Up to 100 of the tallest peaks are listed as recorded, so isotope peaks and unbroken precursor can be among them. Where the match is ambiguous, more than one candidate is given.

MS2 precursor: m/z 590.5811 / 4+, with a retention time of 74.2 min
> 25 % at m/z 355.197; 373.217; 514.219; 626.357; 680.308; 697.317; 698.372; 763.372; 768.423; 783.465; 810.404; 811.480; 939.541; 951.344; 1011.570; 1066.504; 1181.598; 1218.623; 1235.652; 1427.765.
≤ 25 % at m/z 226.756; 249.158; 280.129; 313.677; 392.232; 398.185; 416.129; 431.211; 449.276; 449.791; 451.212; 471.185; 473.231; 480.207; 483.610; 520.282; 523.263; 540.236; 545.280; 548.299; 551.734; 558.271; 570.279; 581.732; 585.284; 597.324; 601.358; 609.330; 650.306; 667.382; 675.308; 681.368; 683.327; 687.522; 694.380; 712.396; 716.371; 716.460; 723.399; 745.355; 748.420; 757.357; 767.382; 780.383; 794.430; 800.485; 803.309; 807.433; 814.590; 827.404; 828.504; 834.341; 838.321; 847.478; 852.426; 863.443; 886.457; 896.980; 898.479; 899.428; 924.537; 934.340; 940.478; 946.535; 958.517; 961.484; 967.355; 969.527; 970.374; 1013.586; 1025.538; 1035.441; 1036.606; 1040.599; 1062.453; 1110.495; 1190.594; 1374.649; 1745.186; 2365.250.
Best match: LPEKETLLSLPAKDTPPGVPEK (probable)
Modifications: none
Mass error: -4.0 ppm
Species: Homo sapiens
Order taken from the database: L1-K4, P11-D14, P17-K22
Peak labels:
1235.65,y12+
626.36,y6+
698.37,b6+
768.42,b14++
1011.57,b9+
1218.62,y12-NH3+
355.20,y3-H2O+
807.43,y8-NH3+
609.33,y6-NH3+
723.40,y7+
924.54,b8+
597.32,b5+
794.43,b7-NH3+
585.28,internal PEKET
313.68,y6++
946.54,y18++

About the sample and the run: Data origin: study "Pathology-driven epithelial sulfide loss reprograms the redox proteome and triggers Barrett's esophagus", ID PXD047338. The sample was prepared from Homo sapiens. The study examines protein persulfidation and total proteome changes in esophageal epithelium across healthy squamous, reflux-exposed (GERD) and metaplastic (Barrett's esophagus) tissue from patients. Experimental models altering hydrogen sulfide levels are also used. The proteins had been digested by trypsin. These spectra were measured on timsTOF Pro 2.